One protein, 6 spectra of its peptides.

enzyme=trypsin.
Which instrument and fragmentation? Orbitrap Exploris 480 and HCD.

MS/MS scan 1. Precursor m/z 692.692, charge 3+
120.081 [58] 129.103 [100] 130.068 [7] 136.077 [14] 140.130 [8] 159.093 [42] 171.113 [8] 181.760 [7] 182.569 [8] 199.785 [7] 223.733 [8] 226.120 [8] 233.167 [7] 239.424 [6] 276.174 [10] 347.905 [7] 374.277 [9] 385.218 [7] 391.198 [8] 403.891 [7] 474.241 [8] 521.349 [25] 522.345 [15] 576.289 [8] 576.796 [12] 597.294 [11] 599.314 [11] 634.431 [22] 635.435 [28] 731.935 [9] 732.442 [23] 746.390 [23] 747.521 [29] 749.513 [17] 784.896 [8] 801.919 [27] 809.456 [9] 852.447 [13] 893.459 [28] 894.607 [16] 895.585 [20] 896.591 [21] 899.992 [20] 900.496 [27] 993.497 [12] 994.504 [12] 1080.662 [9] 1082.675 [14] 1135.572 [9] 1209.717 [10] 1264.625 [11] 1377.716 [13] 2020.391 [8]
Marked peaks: immonium F (120.08), y1-H2O (129.10), b2 (171.11), y3 (385.22), int. PQLEE (597.29), y5 (599.31), y6 (746.39), y13^2 (801.92), y14^2 (852.45), y7 (893.46), y9 (1135.57), y10 (1264.63), y11 (1377.72)
Best hit: LGTTTPQLEEIFFDVTHK (0.90)

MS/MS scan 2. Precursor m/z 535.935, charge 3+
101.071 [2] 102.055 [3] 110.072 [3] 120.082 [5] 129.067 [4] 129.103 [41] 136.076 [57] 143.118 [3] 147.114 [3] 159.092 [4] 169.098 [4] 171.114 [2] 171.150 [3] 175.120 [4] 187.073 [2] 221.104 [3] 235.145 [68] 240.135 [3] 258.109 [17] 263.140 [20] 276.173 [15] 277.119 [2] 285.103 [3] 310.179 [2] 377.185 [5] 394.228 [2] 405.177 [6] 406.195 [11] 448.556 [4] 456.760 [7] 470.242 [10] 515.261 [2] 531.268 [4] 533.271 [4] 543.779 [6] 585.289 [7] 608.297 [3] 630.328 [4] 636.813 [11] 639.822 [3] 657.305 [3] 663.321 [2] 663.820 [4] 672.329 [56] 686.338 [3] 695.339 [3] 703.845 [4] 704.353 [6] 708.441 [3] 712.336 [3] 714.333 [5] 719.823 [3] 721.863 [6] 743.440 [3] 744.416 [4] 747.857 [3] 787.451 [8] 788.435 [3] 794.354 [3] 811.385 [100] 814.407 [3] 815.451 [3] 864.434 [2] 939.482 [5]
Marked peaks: int. AG-CO (101.07), immonium E (102.06), immonium H (110.07), immonium F (120.08), int. AG (129.07), immonium Y (136.08), int. VA-CO (143.12), int. VA (171.11), y1 (175.12), int. GE (187.07), a2 (235.15), int. AGE (258.11), b2 (263.14), int. FK (276.17), int. EF (277.12), int. AGEF (405.18), y9^2 (406.20), y14^3 (448.56), y10^2 (470.24), y11^2 (543.78), y12^2 (608.30), y13^2 (636.81), y7 (657.31), y14-H2O^2 (663.32), y14-NH3^2 (663.82), y14^2 (672.33), y8 (714.33), y15^2 (721.86), y9-NH3 (794.35), y9 (811.39), y10 (939.48)
Best hit: YVAGEFKPGGGSHSGR (0.99)

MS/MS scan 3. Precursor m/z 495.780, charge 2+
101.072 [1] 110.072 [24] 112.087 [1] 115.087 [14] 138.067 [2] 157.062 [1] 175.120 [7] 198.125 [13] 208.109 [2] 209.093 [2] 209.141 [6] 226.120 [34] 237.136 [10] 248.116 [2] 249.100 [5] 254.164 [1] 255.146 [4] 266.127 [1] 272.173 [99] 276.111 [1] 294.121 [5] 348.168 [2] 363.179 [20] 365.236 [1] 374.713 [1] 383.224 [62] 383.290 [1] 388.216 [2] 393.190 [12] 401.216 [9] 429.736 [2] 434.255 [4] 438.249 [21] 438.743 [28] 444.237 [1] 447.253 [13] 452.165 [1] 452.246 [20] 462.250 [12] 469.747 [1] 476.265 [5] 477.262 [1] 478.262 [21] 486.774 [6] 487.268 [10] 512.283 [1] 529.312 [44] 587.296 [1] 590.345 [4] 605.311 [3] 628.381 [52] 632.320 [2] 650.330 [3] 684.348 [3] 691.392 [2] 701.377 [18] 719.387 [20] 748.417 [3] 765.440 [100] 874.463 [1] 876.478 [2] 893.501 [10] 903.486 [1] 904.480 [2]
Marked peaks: immonium Q (101.07), immonium H (110.07), immonium R-NH3 (112.09), y1 (175.12), a2 (198.13), b2-H2O (208.11), b2-NH3 (209.09), int. HV-CO (209.14), b2 (226.12), int. HV (237.14), y2-H2O (254.16), y2-NH3 (255.15), int. QH (266.13), y2 (272.17), b3 (363.18), y6-NH3^2 (374.71), y6^2 (383.22), y3 (401.22), a4 (434.26), y7-H2O^2 (438.25), y7-NH3^2 (438.74), b4-H2O (444.24), y7^2 (447.25), b4 (462.25), parent-H2O^2 (486.77), parent-NH3^2 (487.27), y4-NH3 (512.28), y4 (529.31), b5 (590.35), y5 (628.38), a6 (691.39), b6-H2O (701.38), b6 (719.39), y6-NH3 (748.42), y6 (765.44), y7-NH3 (876.48), y7 (893.50)
Best hit: PQHVKEPR (0.99)

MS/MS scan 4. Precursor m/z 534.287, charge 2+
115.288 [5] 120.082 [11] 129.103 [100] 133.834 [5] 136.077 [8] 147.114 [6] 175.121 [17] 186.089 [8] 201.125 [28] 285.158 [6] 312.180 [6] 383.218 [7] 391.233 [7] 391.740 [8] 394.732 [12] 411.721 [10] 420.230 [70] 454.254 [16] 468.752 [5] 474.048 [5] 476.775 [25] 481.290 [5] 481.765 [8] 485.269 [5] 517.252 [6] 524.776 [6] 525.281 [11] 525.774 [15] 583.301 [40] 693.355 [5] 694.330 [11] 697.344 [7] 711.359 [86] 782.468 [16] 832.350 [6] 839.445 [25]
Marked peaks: y1 (175.12), a2 (201.13), y2 (312.18), y3 (383.22), y7-NH3^2 (411.72), y7^2 (420.23), y4 (454.25), y8^2 (476.78), b4 (485.27), parent-H2O^2 (525.28), parent-NH3^2 (525.77), y5 (583.30), y6-H2O (693.36), y6-NH3 (694.33), y6 (711.36), y7 (839.45)
Best hit: DIKQEAAHR (0.99)

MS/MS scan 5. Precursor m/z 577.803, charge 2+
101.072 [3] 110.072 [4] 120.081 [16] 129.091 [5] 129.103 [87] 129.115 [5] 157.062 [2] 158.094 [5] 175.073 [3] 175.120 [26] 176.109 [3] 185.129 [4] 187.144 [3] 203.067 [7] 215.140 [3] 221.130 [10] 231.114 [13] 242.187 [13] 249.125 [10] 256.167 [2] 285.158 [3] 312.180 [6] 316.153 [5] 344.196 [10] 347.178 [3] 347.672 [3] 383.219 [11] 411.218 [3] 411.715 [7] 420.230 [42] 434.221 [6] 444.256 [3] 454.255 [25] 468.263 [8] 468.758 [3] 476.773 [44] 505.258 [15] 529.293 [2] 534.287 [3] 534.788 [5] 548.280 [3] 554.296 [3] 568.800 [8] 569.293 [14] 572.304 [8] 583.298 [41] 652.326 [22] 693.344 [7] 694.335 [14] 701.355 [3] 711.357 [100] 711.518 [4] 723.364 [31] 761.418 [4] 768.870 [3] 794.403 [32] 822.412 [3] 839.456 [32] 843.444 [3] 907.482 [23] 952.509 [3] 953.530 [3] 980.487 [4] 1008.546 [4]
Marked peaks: immonium Q (101.07), immonium H (110.07), immonium R (129.12), y1-NH3 (158.09), a2 (175.07), y1 (175.12), b2 (203.07), int. IK (242.19), y2 (312.18), b3 (316.15), y6-H2O^2 (347.18), y6-NH3^2 (347.67), y3 (383.22), y7-NH3^2 (411.72), y7^2 (420.23), y4 (454.26), y8-NH3^2 (468.26), y8^2 (476.77), y9^2 (534.29), b5-H2O (554.30), parent-H2O^2 (568.80), parent-NH3^2 (569.29), b5 (572.30), y5 (583.30), y6-H2O (693.34), y6-NH3 (694.34), b6 (701.36), y6 (711.36), y7 (839.46), b9 (980.49)
Best hit: SDIKQEAAHR (0.99)

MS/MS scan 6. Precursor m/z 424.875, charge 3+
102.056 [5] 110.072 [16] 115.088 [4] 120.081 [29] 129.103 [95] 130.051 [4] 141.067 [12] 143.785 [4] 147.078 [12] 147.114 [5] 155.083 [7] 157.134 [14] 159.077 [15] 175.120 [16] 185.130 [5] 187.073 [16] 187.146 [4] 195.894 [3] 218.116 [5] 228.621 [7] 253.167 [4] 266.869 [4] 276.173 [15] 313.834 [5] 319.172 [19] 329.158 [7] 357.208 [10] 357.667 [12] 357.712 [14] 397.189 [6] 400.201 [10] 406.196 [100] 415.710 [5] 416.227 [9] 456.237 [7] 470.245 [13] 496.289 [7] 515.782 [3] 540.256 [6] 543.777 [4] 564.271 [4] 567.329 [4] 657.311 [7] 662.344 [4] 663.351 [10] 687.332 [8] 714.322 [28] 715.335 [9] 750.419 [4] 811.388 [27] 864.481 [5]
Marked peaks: immonium E (102.06), immonium H (110.07), immonium F (120.08), int. PG (155.08), a2 (159.08), y1 (175.12), b2 (187.07), y4^2 (228.62), int. FK (276.17), y10^3 (313.83), y3 (319.17), y7^2 (329.16), y8^2 (357.67), y9-H2O^2 (397.19), y9^2 (406.20), y4 (456.24), y10^2 (470.25), y11^2 (543.78), y7 (657.31), y9 (811.39)
Best hit: GEFKPGGGSHSGR (0.99)

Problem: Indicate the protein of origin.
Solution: Dissimilatory-type sulfite reductase subunit alpha (dsrA, A0A4P6I528, Solidesulfovibrio carbinolicus).

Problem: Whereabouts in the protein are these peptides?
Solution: SDIKQEAAHR (22-31), DIKQEAAHR (23-31), LGTTTPQLEEIFFDVTHK (142-159), YVAGEFKPGGGSHSGR (254-269), GEFKPGGGSHSGR (257-269), PQHVKEPR (401-408).

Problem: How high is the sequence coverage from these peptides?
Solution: 52/437 residues (12%).